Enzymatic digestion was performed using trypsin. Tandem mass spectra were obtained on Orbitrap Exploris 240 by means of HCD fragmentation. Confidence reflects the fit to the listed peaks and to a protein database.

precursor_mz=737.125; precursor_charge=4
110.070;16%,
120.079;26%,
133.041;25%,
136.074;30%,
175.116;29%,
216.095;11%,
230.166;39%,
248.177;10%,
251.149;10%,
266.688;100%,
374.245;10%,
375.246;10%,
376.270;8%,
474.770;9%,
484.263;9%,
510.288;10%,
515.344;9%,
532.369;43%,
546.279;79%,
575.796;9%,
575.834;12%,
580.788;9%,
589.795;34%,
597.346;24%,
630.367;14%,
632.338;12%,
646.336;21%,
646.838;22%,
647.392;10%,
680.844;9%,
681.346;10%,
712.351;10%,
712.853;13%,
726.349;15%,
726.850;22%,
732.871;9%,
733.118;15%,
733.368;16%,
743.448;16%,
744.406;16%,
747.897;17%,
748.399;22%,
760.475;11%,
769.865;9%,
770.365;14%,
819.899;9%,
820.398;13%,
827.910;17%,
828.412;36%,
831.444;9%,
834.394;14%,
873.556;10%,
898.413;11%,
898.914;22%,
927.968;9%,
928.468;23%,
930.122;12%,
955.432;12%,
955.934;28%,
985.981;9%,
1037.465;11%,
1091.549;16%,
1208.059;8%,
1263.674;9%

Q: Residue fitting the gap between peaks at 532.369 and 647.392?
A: Taking the difference yields 115.023, in agreement with aspartate (D), residue mass 115.027.

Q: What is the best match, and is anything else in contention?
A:
* [TMT6plex]-DRIFSQDSLC[Carbamidomethyl]SQENYIIDK[TMT6plex]R - 99%

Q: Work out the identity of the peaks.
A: y_2^2 at 266.69, b_7^2 at 546.28, y_2 at 532.37, tag ion at 230.17, b_8^2 at 589.80, Imm-Y at 136.07, y_1 at 175.12, Imm-F at 120.08, Imm-C(cam) at 133.04, b_3-17 at 597.35, b_13^2 M+1 at 898.91, b_10^2 M+1 at 726.85, b_9^2 M+1 at 646.84, y_10^2 M+1 at 748.40, b_9^2 at 646.34, y_11^2 at 827.91, y_10^2 at 747.90, parent-17^4 M+2 at 733.37, b_4-17 at 744.41, b_7 at 1091.55, y_4-17 at 743.45, b_10^2 at 726.35, parent-17^4 M+1 at 733.12, y_3-17 at 630.37, b_11^2 M+1 at 770.37, y_7^2 at 575.83, b_14^2 at 955.43, SQ internal at 216.10, y_4 at 760.48, b_13^2 at 898.41, b_2^2 at 251.15, y_5 at 873.56, y_3 at 647.39, y_2-17 at 515.34, b_8-18^2 at 580.79, b_11^2 at 769.87, b_5-17 at 831.44, y_13^2 at 927.97, parent-17^4 at 732.87, b_2-17 at 484.26